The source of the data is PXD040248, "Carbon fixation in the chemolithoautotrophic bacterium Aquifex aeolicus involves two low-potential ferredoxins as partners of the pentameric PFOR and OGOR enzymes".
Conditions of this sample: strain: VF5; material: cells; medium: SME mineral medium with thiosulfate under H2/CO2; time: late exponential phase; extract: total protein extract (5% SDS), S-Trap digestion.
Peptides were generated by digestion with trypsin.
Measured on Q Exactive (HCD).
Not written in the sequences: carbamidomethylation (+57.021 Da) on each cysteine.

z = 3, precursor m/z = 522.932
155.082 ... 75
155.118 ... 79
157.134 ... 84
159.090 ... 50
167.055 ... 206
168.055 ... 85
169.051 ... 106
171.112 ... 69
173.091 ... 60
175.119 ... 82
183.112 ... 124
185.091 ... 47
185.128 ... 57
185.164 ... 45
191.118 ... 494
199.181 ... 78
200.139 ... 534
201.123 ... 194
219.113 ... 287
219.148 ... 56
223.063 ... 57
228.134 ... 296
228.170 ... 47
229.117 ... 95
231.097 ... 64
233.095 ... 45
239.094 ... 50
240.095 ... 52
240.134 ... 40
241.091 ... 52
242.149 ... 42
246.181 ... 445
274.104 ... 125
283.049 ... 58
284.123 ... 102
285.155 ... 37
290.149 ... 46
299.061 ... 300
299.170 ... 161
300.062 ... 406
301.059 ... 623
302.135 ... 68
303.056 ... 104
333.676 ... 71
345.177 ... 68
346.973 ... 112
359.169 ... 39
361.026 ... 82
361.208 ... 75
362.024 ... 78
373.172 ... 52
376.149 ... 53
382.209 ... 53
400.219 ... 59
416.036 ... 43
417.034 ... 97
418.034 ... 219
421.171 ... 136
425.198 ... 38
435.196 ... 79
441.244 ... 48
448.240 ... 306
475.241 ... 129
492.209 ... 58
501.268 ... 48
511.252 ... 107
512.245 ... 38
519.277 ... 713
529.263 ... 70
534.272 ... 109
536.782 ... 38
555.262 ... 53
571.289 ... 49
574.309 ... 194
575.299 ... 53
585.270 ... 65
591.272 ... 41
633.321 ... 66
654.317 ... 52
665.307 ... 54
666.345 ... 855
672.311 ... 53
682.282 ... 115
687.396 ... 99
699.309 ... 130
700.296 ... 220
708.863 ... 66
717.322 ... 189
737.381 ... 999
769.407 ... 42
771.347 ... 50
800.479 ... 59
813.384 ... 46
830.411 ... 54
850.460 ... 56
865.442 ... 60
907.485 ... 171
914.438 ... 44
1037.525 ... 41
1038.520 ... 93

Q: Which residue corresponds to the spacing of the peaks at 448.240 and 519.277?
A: Spacing 71.037 -> alanine (A), residue mass 71.037.

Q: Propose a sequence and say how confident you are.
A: NLATEMGIAFASDVK
Confidence: 99%

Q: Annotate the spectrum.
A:
246.181 → y2
361.208 → y3
448.240 → y4
519.277 → y5
666.345 → y6
333.676 → y6++
737.381 → y7
850.460 → y8
907.485 → y9
1038.520 → y10
228.134 → b2
299.170 → b3
400.219 → b4
529.263 → b5
717.322 → b7
830.411 → b8
228.170 → y2-H2O
501.268 → y5-H2O
382.209 → b4-H2O
511.252 → b5-H2O
699.309 → b7-H2O
700.296 → b7-NH3
813.384 → b8-NH3
200.139 → a2
155.082 → internal-AT-H2O
157.134 → internal-LA-CO
171.112 → internal-GI
173.091 → internal-AT
185.128 → internal-LA
191.118 → internal-AF-CO
219.113 → internal-AF
231.097 → internal-TE
242.149 → internal-GIA
274.104 → internal-ASD
284.123 → internal-ATE-H2O
290.149 → internal-AFA
302.135 → internal-ATE
373.172 → internal-ASDV
421.171 → internal-FASD
Probable co-eluting peptide: LIEQGVELIVWNR, charge 3, m/z 523.63; its peaks: y1 175.119, y3 475.241, y4 574.309, y5 687.396, b7 769.407, y6 800.479